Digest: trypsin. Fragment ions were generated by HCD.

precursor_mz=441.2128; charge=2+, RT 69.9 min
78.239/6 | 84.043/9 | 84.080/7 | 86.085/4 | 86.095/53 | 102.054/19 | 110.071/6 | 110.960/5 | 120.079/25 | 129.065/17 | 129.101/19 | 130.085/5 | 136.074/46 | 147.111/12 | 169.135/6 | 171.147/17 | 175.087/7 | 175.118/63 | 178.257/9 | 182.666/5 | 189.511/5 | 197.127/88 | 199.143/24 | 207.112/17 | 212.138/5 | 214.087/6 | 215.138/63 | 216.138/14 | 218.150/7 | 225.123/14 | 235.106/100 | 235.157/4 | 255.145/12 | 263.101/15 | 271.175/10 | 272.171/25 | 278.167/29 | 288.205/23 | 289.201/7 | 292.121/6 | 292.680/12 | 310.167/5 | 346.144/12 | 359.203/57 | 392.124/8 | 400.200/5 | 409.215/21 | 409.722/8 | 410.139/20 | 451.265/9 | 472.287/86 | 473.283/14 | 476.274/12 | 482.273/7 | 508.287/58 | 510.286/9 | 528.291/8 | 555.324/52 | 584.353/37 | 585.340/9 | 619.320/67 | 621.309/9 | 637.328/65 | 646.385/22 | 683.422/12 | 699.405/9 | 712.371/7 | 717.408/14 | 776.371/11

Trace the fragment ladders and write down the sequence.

Given a precursor m/z of 441.2128 and a charge of 2+, the neutral mass equals 880.411 Da.

y ions in order from the C-terminus, measured from water plus a proton (19.018):
y1 175.118: +156.100 = R
y2 272.171: +97.053 = P
y3 359.203: +87.032 = S
y4 472.287: +113.084 = L/I
y5 619.320: +147.033 = M(+15.99)
From the end of the y ladder to the whole peptide (MH+): 262.10 = possibly D + F, or M + M

b ladder from the N-terminus, baseline proton = 1.007:
b2 263.101: +262.094 = possibly D + F, or M + M
b3 410.139: +147.038 = M(+15.99)

Result: [262.094 Da]M(ox)LSPR, incomplete where a mass is shown. Mass does not tell L from I, so L stands for either.

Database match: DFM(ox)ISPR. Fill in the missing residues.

DF accounts for the 262.094 gap (calc. 262.095).
Whole peptide: calculated 880.411 Da, measured 880.411.

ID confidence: secure, 99%
Peak assignments: y_1 (175.118); y_2 (272.171); y_3 (359.203); y_4 (472.287); y_5 (619.320); y_5(2+) (310.167); b_2 (263.101); b_3 (410.139); y_2-NH3 (255.145); y_5-CH4SO (555.324); y_5-CH4SO(2+) (278.167); b_3-H2O (392.124); a_2 (235.106); parent-CH4SO(2+) (409.215); immonium L/I (86.095); immonium F (120.079)